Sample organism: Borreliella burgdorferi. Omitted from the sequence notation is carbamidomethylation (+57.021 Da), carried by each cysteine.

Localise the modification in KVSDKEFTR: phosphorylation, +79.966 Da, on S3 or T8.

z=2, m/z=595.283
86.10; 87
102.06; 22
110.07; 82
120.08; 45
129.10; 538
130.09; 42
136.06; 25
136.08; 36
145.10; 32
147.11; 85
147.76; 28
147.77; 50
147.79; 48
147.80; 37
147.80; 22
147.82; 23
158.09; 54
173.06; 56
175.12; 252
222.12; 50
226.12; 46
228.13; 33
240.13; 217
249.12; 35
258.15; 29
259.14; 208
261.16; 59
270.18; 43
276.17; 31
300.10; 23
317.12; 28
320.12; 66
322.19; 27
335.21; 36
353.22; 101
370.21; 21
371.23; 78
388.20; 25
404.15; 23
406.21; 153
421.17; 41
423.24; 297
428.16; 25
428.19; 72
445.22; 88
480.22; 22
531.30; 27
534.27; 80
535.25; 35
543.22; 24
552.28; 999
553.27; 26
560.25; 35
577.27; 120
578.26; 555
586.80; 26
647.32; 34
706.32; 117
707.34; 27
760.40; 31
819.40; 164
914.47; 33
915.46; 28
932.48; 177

The site is S3, that is, KVS[Phospho]DKEFTR. Localization to S3 is in line with y2 at 276.17, y3 at 423.24 and y4 at 552.28; localization to T8 is not.

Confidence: 99%
Marked peaks:
m/z 102.06: E immonium
m/z 120.08: F immonium
m/z 158.09: y1-NH3
m/z 175.12: y1
m/z 259.14: y2-NH3
m/z 276.17: y2
m/z 406.21: y3-NH3
m/z 423.24: y3
m/z 534.27: y4-H2O
m/z 535.25: y4-NH3
m/z 552.28: y4
m/z 553.27: y4 13C